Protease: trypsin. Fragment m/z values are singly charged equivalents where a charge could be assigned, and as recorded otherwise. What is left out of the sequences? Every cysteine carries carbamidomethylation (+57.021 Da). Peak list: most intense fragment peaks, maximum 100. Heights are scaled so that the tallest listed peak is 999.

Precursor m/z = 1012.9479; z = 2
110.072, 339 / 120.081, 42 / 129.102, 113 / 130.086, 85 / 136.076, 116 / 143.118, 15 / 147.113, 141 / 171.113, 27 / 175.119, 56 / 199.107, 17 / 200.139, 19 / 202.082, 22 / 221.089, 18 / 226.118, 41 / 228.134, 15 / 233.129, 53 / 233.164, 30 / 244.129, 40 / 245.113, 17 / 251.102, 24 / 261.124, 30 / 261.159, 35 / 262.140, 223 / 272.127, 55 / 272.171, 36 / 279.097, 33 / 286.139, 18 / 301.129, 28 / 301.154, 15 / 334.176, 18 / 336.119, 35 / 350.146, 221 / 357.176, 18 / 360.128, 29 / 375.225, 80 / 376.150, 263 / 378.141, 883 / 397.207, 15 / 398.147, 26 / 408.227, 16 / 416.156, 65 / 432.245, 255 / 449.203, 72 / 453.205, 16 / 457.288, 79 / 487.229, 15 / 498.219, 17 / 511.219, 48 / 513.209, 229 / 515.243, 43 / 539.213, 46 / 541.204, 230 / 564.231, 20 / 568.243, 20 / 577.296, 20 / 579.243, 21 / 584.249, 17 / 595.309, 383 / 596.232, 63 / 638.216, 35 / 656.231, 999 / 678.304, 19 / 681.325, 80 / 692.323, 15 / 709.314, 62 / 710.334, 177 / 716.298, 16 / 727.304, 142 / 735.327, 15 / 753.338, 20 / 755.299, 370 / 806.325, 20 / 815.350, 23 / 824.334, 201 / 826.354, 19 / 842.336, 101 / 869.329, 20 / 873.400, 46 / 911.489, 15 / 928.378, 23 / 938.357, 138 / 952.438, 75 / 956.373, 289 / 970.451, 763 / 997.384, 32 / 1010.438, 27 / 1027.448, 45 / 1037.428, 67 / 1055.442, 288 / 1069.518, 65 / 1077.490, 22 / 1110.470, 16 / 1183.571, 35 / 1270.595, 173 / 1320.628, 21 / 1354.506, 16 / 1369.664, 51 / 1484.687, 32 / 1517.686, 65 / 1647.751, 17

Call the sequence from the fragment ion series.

The precursor appears at m/z 1012.9479 with charge 2+; its neutral mass is 2023.881 Da.

y ladder as read from the C-terminus, with water plus a proton (19.018) as the base:
y1 147.113: +128.095 = K
y2 262.140: +115.027 = D
y3 375.225: +113.085 = L/I
y4 432.245: +57.020 = G
y5 595.309: +163.064 = Y
y6 710.334: +115.025 = D
y7 873.400: +163.066 = Y
y8 970.451: +97.051 = P
y9 1069.518: +99.067 = V
y10 1183.571: +114.053 = N
y11 1270.595: +87.024 = S
y12 1369.664: +99.069 = V
y13 1484.687: +115.023 = D
y14 1647.751: +163.064 = Y
Last y -> MH+ (whole peptide): 377.14 = a gap, left open

b ions, from the N-terminus, starting at a proton (1.007):
b(n) 378.141: +377.134 = a gap, left open
b(n) 541.204: +163.063 = Y
b(n) 656.231: +115.027 = D
b(n) 755.299: +99.068 = V
b(n) 842.336: +87.037 = S
b(n) 956.373: +114.037 = N
b(n) 1055.442: +99.069 = V

Sequence with mass gaps: [377.134]YDVSNVPYDYGLDK. L stands for leucine or isoleucine, which have the same mass.

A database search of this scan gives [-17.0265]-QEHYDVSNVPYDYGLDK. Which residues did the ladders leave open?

377.134: [-17.0265]-QEH, 377.134 by calculation
Total: 2023.880 Da calculated, 2023.881 Da from the precursor.

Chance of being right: 99%
Ion assignments: 110.072 (immonium H) | 129.102 (y1-H2O) | 130.086 (y1-NH3) | 136.076 (immonium Y) | 143.118 (int. GL-CO) | 147.113 (y1) | 171.113 (int. GL) | 202.082 (int. SN) | 233.129 (int. PY-CO) | 244.129 (y2-H2O) | 245.113 (y2-NH3) | 251.102 (int. YD-CO) | 261.124 (int. PY) | 262.140 (y2) | 279.097 (int. YD) | 286.139 (int. GLD) | 301.129 (int. HY) | 334.176 (int. YGL) | 336.119 (int. DYG) | 350.146 (a3) | 360.128 (b3-H2O) | 375.225 (y3) | 376.150 (int. PYD) | 378.141 (b3) | 416.156 (int. HYD) | 432.245 (y4) | 449.203 (int. DYGL) | 513.209 (a4) | 539.213 (int. PYDY) | 541.204 (b4) | 568.243 (b10-NH3 2+) | 577.296 (y5-H2O) | 595.309 (y5) | 596.232 (int. PYDYG) | 638.216 (b5-H2O) | 656.231 (b5) | 692.323 (y6-H2O) | 709.314 (int. PYDYGL) | 710.334 (y6) | 727.304 (a6) | 755.299 (b6) | 842.336 (b7) | 873.400 (y7) | 928.378 (a8) | 938.357 (b8-H2O) | 952.438 (y8-H2O) | 956.373 (b8) | 970.451 (y8) | 1027.448 (a9) | 1037.428 (b9-H2O) | 1055.442 (b9) | 1069.518 (y9) | 1183.571 (y10) | 1270.595 (y11) | 1369.664 (y12) | 1484.687 (y13) | 1647.751 (y14)